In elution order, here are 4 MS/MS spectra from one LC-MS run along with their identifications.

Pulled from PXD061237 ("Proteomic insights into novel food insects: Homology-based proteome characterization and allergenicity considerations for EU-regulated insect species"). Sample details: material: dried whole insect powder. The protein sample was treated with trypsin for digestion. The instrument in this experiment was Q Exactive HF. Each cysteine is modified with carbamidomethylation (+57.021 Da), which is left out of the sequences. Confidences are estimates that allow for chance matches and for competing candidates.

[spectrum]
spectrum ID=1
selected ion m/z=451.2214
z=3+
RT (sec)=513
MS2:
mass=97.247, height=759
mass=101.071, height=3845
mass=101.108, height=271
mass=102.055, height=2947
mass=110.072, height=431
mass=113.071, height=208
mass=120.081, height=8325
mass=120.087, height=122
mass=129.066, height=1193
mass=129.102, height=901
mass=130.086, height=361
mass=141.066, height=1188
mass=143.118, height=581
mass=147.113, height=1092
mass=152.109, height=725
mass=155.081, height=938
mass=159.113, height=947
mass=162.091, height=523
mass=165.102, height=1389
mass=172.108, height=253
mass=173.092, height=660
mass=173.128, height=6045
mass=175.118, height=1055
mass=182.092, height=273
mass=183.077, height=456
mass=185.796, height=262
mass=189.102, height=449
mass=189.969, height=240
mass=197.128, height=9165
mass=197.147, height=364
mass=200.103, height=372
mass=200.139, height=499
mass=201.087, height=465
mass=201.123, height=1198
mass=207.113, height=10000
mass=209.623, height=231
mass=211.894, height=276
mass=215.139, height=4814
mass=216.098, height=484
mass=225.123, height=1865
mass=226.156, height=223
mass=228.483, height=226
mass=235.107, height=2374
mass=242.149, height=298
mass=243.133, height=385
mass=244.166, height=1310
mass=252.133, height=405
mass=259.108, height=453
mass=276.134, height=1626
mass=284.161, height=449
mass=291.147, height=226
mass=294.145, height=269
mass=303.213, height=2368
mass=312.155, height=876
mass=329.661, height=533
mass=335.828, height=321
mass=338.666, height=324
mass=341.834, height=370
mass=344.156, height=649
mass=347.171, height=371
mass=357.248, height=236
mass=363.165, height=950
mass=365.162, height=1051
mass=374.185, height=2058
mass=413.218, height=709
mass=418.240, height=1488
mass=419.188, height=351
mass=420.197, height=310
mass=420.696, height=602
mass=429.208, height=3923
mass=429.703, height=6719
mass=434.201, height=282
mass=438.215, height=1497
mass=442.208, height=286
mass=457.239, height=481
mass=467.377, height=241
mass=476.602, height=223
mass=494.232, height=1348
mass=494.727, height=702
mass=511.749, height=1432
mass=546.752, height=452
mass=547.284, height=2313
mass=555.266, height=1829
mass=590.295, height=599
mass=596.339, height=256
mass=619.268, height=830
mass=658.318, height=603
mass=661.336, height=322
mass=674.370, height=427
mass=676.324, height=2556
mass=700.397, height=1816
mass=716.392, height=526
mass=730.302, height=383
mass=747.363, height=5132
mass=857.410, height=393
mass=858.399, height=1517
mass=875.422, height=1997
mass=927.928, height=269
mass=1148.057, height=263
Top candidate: ELSFQAEEDRK
Certainty: firm
Precursor error: +0.6 ppm
Stretches of unproven order: E1-L2
Marked peaks: y1 +K at 147.11; y2 +R at 303.21; y2^2 at 152.11; y3 +D at 418.24; y3^2 at 209.62; y4 +E at 547.28; y5^2 +E at 338.67; y6 +A at 747.36; y6^2 at 374.19; y7 +Q at 875.42; y7^2 at 438.22; y8^2 +F at 511.75; y9^2 +S at 555.27; b2 +EL at 243.13; b6 at 676.32; y1-H2O at 129.10; y1-NH3 at 130.09; y5-H2O^2 at 329.66; y7-H2O at 857.41; y7-NH3 at 858.40; y7-H2O^2 at 429.21; y7-NH3^2 at 429.70; y9-NH3^2 at 546.75; b2-H2O at 225.12; b3-H2O at 312.16; b6-H2O at 658.32; a1 at 102.06; a2 at 215.14; internal QA-CO at 172.11; internal AE-CO at 173.09; internal LS-CO at 173.13; internal AE-H2O at 183.08; internal QA at 200.10; internal AE at 201.09; internal LS at 201.12; internal SF-CO at 207.11; internal SF at 235.11; internal FQ at 276.13; internal FQA at 347.17; internal SFQ at 363.17; internal SFQA at 434.20; Imm-Q at 101.07; Imm-K at 101.11; Imm-F at 120.08

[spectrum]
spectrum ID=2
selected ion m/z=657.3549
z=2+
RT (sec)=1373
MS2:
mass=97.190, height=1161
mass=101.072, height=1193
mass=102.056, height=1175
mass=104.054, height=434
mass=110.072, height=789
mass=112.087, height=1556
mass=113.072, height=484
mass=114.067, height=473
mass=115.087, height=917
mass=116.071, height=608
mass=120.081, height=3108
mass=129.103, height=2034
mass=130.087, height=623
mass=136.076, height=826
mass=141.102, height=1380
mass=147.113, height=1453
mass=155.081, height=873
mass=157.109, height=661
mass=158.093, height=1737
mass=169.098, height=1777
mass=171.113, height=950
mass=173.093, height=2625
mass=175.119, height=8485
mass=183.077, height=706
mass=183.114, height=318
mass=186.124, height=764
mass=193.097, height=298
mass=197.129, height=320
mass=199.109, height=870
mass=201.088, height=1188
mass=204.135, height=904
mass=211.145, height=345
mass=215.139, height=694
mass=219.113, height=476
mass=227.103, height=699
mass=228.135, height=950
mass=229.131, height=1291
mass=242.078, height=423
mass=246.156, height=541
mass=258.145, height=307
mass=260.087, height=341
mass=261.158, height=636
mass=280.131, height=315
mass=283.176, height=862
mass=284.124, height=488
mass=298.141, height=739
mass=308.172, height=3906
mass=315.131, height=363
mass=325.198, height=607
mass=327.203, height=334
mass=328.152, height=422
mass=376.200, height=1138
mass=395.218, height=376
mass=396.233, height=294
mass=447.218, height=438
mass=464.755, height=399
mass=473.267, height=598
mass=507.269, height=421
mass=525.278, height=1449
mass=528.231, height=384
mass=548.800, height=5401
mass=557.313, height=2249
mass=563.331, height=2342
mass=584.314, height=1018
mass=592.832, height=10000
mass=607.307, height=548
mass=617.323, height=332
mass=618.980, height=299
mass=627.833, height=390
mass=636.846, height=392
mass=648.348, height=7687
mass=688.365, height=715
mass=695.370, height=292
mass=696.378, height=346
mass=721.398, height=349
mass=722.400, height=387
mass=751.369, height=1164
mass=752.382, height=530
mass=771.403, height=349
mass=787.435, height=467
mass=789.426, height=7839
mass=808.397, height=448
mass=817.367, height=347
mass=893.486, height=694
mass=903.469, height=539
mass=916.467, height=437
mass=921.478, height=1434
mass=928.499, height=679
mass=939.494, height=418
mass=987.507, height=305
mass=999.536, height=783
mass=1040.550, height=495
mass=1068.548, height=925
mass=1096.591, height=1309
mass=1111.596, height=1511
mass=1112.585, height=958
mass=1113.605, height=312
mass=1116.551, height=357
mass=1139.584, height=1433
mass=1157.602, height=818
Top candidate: EAPARPEGIFAR
Certainty: firm
Precursor error: +4.9 ppm
Stretches of unproven order: P6-E7
Marked peaks: y1 +R at 175.12; y2 +A at 246.16; y5 +GIF at 563.33; y7 +PE at 789.43; y7^2 at 395.22; y8^2 +R at 473.27; y10^2 +PA at 557.31; y11^2 +A at 592.83; b2 +EA at 201.09; b3 +P at 298.14; b5 +AR at 525.28; b7 +PE at 751.37; b8 +G at 808.40; b9 +I at 921.48; b10 +F at 1068.55; b11 +A at 1139.58; y1-H2O at 157.11; y1-NH3 at 158.09; y2-NH3 at 229.13; y3-NH3 at 376.20; y8-NH3 at 928.50; y8-NH3^2 at 464.76; y9-NH3 at 999.54; y10-NH3 at 1096.59; y10-NH3^2 at 548.80; y11-NH3^2 at 584.31; b2-H2O at 183.08; b3-H2O at 280.13; b5-H2O at 507.27; b9-H2O at 903.47; a1 at 102.06; a2 at 173.09; a9 at 893.49; a10 at 1040.55; a11 at 1111.60; prec-H2O^2 at 648.35; internal AP-CO at 141.10; internal AP at 169.10; internal GI at 171.11; internal PE-CO at 199.11; internal FA at 219.11; internal PE at 227.10; internal IF at 261.16; internal PEG at 284.12; internal PAR at 325.20; internal APAR at 396.23; Imm-R-NH3 at 112.09; Imm-F at 120.08

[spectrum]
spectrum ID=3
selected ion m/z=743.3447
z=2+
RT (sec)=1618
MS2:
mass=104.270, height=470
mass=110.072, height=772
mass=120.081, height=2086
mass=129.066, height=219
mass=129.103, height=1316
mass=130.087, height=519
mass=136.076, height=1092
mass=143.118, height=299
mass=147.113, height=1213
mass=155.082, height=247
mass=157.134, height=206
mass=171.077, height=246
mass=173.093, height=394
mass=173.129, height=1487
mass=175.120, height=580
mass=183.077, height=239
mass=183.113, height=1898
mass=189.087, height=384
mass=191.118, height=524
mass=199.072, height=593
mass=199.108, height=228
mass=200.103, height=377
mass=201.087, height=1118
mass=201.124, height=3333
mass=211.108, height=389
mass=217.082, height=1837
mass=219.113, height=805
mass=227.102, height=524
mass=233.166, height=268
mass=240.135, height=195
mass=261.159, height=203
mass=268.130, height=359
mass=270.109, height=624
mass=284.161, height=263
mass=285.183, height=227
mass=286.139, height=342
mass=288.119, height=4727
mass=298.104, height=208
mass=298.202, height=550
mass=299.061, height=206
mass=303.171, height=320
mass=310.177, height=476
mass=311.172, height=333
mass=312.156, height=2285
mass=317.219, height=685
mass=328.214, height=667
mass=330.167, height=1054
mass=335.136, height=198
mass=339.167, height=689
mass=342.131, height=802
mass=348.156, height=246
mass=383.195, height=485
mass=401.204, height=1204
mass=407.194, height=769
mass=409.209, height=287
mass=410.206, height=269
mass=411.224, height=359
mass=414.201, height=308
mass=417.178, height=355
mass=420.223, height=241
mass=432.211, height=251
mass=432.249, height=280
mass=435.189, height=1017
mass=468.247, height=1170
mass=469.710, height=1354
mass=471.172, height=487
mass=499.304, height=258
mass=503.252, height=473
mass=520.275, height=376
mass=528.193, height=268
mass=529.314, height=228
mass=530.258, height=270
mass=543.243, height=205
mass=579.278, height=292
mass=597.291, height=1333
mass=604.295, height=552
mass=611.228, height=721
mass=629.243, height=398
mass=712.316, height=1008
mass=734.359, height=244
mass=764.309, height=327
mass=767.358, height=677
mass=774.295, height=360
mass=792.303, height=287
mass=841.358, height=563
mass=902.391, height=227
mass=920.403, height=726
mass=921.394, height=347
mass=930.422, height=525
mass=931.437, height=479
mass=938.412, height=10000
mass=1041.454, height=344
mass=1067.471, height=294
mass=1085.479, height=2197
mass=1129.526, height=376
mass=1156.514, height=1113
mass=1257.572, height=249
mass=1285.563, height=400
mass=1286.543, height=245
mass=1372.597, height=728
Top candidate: ISEAFPEDEGTYK
Certainty: firm
Precursor error: +5.2 ppm
Protein: Ig-like domain-containing protein (HERILL_LOCUS3798, A0A7R8UGW0)
Stretches of unproven order: none
Marked peaks: y1 +K at 147.11; y2 +Y at 310.18; y3 +T at 411.22; y4 +G at 468.25; y5 +E at 597.29; y6 +D at 712.32; y7 +E at 841.36; y8 +P at 938.41; y8^2 at 469.71; y9 +F at 1085.48; y9^2 at 543.24; y10 +A at 1156.51; y11 +E at 1285.56; y12 +S at 1372.60; b2 +IS at 201.12; b3 +E at 330.17; b4 +A at 401.20; y1-H2O at 129.10; y1-NH3 at 130.09; y5-H2O at 579.28; y8-H2O at 920.40; y8-NH3 at 921.39; y9-H2O at 1067.47; b2-H2O at 183.11; b3-H2O at 312.16; b4-H2O at 383.20; b5-H2O at 530.26; a2 at 173.13; internal EA-CO at 173.09; internal EA-H2O at 183.08; internal SE-CO at 189.09; internal AF-CO at 191.12; internal SE-H2O at 199.07; internal PE-CO at 199.11; internal EA at 201.09; internal SE at 217.08; internal AF at 219.11; internal PE at 227.10; internal SEA-H2O at 270.11; internal SEA at 288.12; internal PED at 342.13; internal EAF at 348.16; internal SEAF at 435.19; internal PEDE at 471.17; internal PEDEG at 528.19; internal PEDEGT at 629.24; Imm-F at 120.08; Imm-Y at 136.08

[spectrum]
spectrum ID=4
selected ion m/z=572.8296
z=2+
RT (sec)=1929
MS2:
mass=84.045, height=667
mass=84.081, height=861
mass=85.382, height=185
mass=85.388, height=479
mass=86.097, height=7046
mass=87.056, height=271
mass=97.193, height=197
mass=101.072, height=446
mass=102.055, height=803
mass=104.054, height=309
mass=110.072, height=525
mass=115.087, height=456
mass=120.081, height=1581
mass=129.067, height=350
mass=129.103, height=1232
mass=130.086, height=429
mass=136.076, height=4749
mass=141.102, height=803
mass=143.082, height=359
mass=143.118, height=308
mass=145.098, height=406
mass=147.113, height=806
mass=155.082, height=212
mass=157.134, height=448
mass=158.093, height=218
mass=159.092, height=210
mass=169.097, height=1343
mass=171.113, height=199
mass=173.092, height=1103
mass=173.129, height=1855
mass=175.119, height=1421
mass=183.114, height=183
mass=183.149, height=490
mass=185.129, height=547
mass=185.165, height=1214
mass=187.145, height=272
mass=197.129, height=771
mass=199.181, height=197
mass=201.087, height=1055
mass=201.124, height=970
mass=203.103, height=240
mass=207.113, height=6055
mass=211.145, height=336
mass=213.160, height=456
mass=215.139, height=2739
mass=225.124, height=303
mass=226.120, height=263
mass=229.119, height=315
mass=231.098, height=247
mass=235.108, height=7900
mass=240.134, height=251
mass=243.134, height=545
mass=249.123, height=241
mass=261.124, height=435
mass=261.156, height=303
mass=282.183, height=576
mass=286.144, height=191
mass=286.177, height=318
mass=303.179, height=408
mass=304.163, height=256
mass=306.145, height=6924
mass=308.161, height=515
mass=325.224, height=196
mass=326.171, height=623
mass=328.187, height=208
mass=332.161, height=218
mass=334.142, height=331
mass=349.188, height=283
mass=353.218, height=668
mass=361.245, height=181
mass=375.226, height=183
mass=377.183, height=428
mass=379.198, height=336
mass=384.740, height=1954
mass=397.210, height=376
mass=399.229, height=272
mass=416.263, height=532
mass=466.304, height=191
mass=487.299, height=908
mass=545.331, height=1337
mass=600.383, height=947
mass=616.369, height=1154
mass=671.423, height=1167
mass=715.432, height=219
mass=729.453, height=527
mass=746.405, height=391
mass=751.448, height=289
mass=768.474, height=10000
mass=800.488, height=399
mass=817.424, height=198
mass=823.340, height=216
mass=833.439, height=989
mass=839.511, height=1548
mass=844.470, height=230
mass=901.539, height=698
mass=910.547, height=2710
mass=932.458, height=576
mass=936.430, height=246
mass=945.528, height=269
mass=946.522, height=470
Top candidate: AYAAPALALGAR
Certainty: firm
Precursor error: +4.0 ppm
Protein: Cuticle protein 21.3 (P82167)
Stretches of unproven order: A1-Y2, G10-A11
Marked peaks: y1 +R at 175.12; y3 +GA at 303.18; y4 +L at 416.26; y5 +A at 487.30; y6 +L at 600.38; y7 +A at 671.42; y8 +P at 768.47; y8^2 at 384.74; y9 +A at 839.51; y10 +A at 910.55; b2 +AY at 235.11; b3 +A at 306.15; b4 +A at 377.18; y1-NH3 at 158.09; y8-NH3 at 751.45; a2 at 207.11; a4 at 349.19; internal GA-CO at 101.07; internal AA-CO at 115.09; internal GA at 129.07; internal AP-CO at 141.10; internal AA at 143.08; internal LG-CO at 143.12; internal AL-CO at 157.13; internal AP at 169.10; internal LG at 171.11; internal AL at 185.13; internal AAP at 240.13; internal PAL at 282.18; internal APAL at 353.22; internal PALAL at 466.30; Imm-L/I at 86.10; Imm-Y at 136.08
Another precursor seems to contribute: EITALAPSTIK, charge 2, m/z 572.34; its peaks: y1 at 147.11; b2 at 243.13; y3 at 361.25; y5 at 545.33; y6 at 616.37; y7 at 729.45; y8 at 800.49; y9 at 901.54